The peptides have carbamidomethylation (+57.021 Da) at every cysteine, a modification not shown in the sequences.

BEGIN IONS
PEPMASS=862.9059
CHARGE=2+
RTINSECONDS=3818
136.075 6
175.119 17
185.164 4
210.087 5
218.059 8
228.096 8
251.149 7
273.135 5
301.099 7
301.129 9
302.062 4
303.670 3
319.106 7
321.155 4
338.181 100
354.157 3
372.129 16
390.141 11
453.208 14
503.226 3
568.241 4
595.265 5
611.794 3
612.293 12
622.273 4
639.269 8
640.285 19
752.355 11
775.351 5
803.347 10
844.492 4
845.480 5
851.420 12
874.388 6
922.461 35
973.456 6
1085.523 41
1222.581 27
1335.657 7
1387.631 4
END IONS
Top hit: GCTALHYAVLADDYR
Confidence in the match: 99%
Mass error: -0.9 ppm
Share of listed intensity explained: 90%
Backbone bonds with an ion: 12 of 14
Protein match: Mitochondrial disaggregase (CLPB, Q9H078)
Position in protein: 266-280
Organism: Homo sapiens
Fragment ions: Imm-Y (136.075); y1 (175.119); b2 (218.059); int. LH (251.149); int. HY-28 (273.135); b3-18 (301.099); int. HY (301.129); b3 (319.106); y2-17 (321.155); y2 (338.181); b4-18 (372.129); b4 (390.141); y3 (453.208); b5 (503.226); y10(2+) (611.794); a6 (612.293); b6-18 (622.273); y5 (639.269); b6 (640.285); y6 (752.355); a7 (775.351); b7 (803.347); y7 (851.420); b8 (874.388); y8 (922.461); b9 (973.456); y9 (1085.523); y10 (1222.581); y11 (1335.657); b13 (1387.631)

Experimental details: The study covers Caenorhabditis elegans and Homo sapiens. Digestion enzyme: trypsin. Instrument: Q Exactive HF; fragmentation: HCD.